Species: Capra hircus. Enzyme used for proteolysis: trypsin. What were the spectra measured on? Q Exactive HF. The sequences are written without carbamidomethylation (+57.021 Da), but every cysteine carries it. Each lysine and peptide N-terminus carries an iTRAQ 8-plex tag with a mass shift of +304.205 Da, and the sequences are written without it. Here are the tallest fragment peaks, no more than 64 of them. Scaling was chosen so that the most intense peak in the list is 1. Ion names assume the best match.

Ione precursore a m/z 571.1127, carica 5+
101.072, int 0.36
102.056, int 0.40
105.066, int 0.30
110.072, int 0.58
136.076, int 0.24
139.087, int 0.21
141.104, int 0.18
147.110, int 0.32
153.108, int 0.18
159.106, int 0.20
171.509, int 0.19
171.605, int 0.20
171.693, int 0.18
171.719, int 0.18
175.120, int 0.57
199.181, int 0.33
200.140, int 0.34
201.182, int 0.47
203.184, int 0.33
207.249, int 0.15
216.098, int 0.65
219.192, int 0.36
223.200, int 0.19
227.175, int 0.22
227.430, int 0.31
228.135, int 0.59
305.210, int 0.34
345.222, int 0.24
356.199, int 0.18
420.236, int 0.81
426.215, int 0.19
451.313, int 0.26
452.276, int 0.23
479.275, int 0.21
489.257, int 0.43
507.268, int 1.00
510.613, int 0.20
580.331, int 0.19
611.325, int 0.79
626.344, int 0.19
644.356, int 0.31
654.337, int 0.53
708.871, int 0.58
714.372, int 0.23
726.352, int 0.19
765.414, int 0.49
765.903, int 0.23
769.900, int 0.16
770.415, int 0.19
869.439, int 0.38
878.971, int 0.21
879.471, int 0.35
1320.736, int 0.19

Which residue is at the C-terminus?
Residue: arginine (R).

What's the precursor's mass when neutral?
(m/z − 1.00728) × 5 = 2850.527 Da.

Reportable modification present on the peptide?
Modifications to report: none.

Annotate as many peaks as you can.
y1 175.120, y3 345.222, y5 611.325, y6 726.352, y8++ 644.356, y9++ 708.871, y10++ 765.414, y10+++ 510.613, y12++ 878.971, b1 420.236, b2 507.268, b3 654.337, b5 869.439, b2-H2O 489.257, a2 479.275, a3 626.344, internal-LI-CO 199.181, internal-IN-CO 200.140, internal-SQ 216.098, internal-LI 227.175, internal-IN 228.135, Imm-Q 101.072, Imm-E 102.056, Imm-H 110.072, whole tag 305.210, y12++ 13C 879.471

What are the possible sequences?
1) DSFSQLINLLEEKDHEAVR: confident

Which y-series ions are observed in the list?
y1, y3, y5, y6, y8, y9, y10 and y12.

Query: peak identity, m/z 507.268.
m/z 507.268 represents b2, namely the first 2 residues (DS), charge 1+.